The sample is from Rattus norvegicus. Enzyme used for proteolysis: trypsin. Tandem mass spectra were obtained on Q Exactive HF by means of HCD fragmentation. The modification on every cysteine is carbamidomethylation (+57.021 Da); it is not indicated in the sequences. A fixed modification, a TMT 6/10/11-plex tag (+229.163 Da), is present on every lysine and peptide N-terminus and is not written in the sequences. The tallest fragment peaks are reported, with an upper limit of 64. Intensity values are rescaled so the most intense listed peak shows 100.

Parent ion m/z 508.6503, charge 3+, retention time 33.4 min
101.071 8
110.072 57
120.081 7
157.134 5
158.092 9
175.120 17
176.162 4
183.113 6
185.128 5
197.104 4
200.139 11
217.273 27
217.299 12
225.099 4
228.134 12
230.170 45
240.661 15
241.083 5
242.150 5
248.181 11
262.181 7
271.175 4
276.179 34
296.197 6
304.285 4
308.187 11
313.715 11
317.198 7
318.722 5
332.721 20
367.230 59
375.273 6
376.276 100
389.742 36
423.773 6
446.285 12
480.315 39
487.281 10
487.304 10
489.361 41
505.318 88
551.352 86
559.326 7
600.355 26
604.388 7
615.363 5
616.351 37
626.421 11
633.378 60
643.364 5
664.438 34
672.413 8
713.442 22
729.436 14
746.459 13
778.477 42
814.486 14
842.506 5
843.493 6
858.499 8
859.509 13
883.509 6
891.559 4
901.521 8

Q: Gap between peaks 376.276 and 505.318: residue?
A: Observed 129.042, residue mass 129.043, matched to glutamate (E).

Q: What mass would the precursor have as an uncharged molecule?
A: It comes to 1522.929 Da, via (m/z − 1.00728) × 3.

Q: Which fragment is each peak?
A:
* 376.276 = y1 +K
* 505.318 = y2 +E
* 633.378 = y3 +Q
* 746.459 = y4 +L
* 487.304 = y6++ +LN
* 367.230 = b1 +H
* 480.315 = b2 +L
* 240.661 = b2++
* 551.352 = b3 +A
* 276.179 = b3++
* 664.438 = b4 +L
* 332.721 = b4++
* 778.477 = b5 +N
* 389.742 = b5++
* 891.559 = b6 +L
* 446.285 = b6++
* 615.363 = y3-H2O
* 616.351 = y3-NH3
* 308.187 = y3-H2O++
* 729.436 = y4-NH3
* 157.134 = int(LA-CO)
* 185.128 = int(LA)
* 200.139 = int(LN-CO)
* 228.134 = int(LN)
* 242.150 = int(LQ)
* 101.071 = imm. Q
* 110.072 = imm. H
* 230.170 = tag ion

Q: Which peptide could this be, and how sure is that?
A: HLALNLQEK (99%)

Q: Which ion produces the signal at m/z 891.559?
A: You are looking at b6 at m/z 891.559, which corresponds to the first 6 residues (HLALNL), charge 1+.

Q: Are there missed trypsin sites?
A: There are none.